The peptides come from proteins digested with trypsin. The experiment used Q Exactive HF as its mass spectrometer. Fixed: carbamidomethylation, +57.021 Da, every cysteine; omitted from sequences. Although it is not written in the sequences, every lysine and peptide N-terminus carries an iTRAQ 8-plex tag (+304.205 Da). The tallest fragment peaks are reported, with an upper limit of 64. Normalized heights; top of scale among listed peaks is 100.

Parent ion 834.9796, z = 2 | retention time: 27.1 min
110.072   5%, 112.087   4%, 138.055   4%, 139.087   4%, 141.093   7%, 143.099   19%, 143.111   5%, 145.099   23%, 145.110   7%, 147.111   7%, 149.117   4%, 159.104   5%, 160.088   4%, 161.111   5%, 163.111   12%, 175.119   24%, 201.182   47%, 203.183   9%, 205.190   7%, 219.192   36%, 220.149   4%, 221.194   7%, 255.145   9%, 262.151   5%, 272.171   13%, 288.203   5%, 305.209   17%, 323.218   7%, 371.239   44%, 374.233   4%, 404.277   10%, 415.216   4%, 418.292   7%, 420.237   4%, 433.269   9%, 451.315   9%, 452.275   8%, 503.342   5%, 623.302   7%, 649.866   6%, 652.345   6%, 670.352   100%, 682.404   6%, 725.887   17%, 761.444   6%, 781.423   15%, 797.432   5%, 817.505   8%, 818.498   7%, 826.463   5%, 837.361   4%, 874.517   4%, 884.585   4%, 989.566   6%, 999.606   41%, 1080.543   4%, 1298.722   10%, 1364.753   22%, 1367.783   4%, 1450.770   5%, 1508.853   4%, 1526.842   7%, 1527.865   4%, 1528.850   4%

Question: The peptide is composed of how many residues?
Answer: Residues: 9.

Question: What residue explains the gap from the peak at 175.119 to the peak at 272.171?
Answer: Delta = 97.052; match: proline (P) (residue mass 97.053).

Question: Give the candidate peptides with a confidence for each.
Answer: FKDPSDVPR (confidence 99%)

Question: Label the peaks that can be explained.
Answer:
112.087,immonium R-NH3
175.119,y1
255.145,y2-NH3
272.171,y2
371.239,y3
452.275,b1
649.866,b6^2
652.345,y6-H2O
670.352,y6
826.463,precursor-NH3^2
884.585,b2
999.606,b3
1298.722,b6

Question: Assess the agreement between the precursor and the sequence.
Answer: -0.6 ppm, based on a calculated m/z of 834.9801.

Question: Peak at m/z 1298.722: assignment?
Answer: m/z 1298.722 is assigned as b6, that is, the first 6 residues (FKDPSD), charge 1+.